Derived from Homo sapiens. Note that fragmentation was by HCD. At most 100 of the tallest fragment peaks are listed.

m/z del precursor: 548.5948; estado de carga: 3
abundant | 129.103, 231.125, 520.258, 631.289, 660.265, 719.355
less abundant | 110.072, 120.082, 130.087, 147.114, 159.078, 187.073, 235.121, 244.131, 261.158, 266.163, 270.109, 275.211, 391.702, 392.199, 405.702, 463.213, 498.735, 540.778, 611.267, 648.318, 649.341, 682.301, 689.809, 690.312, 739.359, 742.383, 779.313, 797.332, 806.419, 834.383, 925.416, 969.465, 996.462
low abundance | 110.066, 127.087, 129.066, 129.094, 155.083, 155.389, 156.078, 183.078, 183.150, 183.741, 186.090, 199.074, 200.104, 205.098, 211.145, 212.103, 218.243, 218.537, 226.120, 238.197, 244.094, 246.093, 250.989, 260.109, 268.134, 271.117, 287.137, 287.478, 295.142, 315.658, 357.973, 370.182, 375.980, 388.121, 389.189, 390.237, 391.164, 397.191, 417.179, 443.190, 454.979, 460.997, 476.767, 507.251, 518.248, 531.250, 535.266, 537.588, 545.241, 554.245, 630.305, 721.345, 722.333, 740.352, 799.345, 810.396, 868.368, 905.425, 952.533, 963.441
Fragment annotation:
110.072: Imm-H
120.082: Imm-F
127.087: int. PG-CO
129.066: int. GA
129.103: y1-H2O
130.087: y1-NH3
147.114: y1
155.083: int. PG
159.078: int. AD-CO
186.090: int. QG
187.073: int. AD
200.104: int. AQ
205.098: int. FG
235.121: int. HP
244.094: int. GAD
244.131: y2-NH3
246.093: int. MN
260.109: int. GAM
261.158: y2
266.163: b2
268.134: b5^2+
270.109: int. PGD
370.182: b7^2+
391.164: int. DFGA
392.199: y3
397.191: b8-NH3^2+
405.702: b8^2+
417.179: int. PGDF
463.213: b9^2+
498.735: b10^2+
520.258: y5
535.266: b5
545.241: int. PGDFGA
554.245: b11-NH3^2+
631.289: y6-NH3
648.318: y6
689.809: y14^2+
690.312: y14^2+ isotope
719.355: y7
721.345: b7-H2O
722.333: b7-NH3
739.359: b7
810.396: b8
834.383: y8
905.425: y9
925.416: b9
996.462: b10
Sequences that fit:
- KHPGDFGADAQGAMNK	0.99
Theoretical neutral mass: 1642.7522 Da
Explained intensity: 66%
Observed mass: 1642.763 Da
Order taken from the database: K1-H2, P3-D5, F6-G7, G12-A13